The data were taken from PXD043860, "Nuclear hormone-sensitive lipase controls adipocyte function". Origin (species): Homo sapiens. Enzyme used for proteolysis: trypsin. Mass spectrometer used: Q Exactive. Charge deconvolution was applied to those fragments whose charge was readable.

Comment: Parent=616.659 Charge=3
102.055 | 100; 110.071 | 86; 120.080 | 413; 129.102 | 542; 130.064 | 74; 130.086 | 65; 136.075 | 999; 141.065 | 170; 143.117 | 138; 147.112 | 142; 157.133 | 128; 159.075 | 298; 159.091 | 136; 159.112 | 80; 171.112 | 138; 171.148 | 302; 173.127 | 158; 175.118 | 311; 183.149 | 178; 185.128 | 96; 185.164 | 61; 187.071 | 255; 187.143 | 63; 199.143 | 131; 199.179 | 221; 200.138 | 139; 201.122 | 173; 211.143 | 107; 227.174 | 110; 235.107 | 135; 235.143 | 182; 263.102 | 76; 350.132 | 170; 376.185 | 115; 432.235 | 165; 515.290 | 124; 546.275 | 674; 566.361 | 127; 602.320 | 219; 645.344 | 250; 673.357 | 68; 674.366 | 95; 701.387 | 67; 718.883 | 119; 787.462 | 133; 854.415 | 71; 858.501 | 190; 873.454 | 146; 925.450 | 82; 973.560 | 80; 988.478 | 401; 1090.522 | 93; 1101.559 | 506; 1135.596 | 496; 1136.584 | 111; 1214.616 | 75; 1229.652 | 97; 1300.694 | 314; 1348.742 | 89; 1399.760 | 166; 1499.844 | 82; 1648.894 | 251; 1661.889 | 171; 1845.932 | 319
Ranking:
1. GEYVVAKLDDLVNWAR (prob. 0.99)
Mods: none
Formula: C84H130N22O25
Calculated mass: 1846.9577 Da
Matched intensity: 51%
Bonds covered: 13 of 15
Observed mass: 1846.955 Da
Residues whose order the peaks leave open: G1-E2, W14-A15
Assignments:
102.055 | 100 = imm E; 110.071 | 86 = ?; 120.080 | 413 = ?; 129.102 | 542 = ?; 130.064 | 74 = ?; 130.086 | 65 = ?; 136.075 | 999 = imm Y; 141.065 | 170 = ?; 143.117 | 138 = int. VA-CO; 147.112 | 142 = ?; 157.133 | 128 = ?; 159.075 | 298 = a2; 159.091 | 136 = imm W; 159.112 | 80 = ?; 171.112 | 138 = int. VA; 171.148 | 302 = int. VV-CO; 173.127 | 158 = ?; 175.118 | 311 = y1; 183.149 | 178 = ?; 185.128 | 96 = ?; 185.164 | 61 = ?; 187.071 | 255 = b2; 187.143 | 63 = ?; 199.143 | 131 = int. VV; 199.179 | 221 = ?; 200.138 | 139 = int. AK; 201.122 | 173 = ?; 211.143 | 107 = ?; 227.174 | 110 = ?; 235.107 | 135 = ?; 235.143 | 182 = ?; 263.102 | 76 = ?; 350.132 | 170 = b3; 376.185 | 115 = ?; 432.235 | 165 = y3; 515.290 | 124 = ?; 546.275 | 674 = y4; 566.361 | 127 = ?; 602.320 | 219 = b11(2+); 645.344 | 250 = y5; 673.357 | 68 = ?; 674.366 | 95 = ?; 701.387 | 67 = ?; 718.883 | 119 = ?; 787.462 | 133 = ?; 854.415 | 71 = ?; 858.501 | 190 = ?; 873.454 | 146 = y7; 925.450 | 82 = ?; 973.560 | 80 = ?; 988.478 | 401 = y8; 1090.522 | 93 = b10; 1101.559 | 506 = y9; 1135.596 | 496 = ?; 1136.584 | 111 = ?; 1214.616 | 75 = ?; 1229.652 | 97 = y10; 1300.694 | 314 = y11; 1348.742 | 89 = ?; 1399.760 | 166 = y12; 1499.844 | 82 = ?; 1648.894 | 251 = ?; 1661.889 | 171 = y14; 1845.932 | 319 = ?